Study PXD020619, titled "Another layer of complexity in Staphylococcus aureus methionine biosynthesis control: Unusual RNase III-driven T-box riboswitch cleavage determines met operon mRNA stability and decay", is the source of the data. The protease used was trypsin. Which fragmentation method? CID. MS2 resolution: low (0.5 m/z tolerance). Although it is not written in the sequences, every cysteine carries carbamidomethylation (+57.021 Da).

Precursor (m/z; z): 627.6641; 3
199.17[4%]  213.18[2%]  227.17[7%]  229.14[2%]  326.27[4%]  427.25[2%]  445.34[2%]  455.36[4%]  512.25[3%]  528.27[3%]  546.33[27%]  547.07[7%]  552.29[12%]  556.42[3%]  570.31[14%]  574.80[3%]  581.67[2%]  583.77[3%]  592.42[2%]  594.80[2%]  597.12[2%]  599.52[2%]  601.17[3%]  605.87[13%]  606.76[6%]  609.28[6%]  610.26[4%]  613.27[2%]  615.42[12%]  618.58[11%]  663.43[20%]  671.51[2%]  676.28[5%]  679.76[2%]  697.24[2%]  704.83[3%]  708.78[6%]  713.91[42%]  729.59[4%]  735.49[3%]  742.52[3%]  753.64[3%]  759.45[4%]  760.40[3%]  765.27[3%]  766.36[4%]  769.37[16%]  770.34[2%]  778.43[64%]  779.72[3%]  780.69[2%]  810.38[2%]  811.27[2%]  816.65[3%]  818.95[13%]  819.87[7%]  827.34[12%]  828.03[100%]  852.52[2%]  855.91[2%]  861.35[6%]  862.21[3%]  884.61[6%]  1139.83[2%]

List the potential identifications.
1) LLVETDAPYLSPHPYR[Label:13C(6)15N(4)] (very high, 99%)

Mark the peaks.
445.34 → y3+
766.36 → y6+
570.31 → y9++
605.87 → y10++
663.43 → y11++
713.91 → y12++
778.43 → y13++
828.03 → y14++
552.29 → y14+++
884.61 → y15++
227.17 → b2+
326.27 → b3+
455.36 → b4+
556.42 → b5+
671.51 → b6+
742.52 → b7+
769.37 → y13-H2O++
818.95 → y14-H2O++
546.33 → y14-H2O+++
199.17 → a2+

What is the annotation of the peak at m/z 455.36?
m/z 455.36 is due to b4+, that is, the first 4 residues (LLVE), charge 1+.

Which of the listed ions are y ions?
y3, y6, y9, y10, y11, y12, y13, y14 and y15.

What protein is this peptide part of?
TatD related DNase (NWMN_0454, A0A0H3KEI4), residues 199 to 214.

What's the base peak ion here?
The ion observed at m/z 828.03 is y14++. It represents the last 14 residues (VETDAPYLSPHPYR), charge 2+.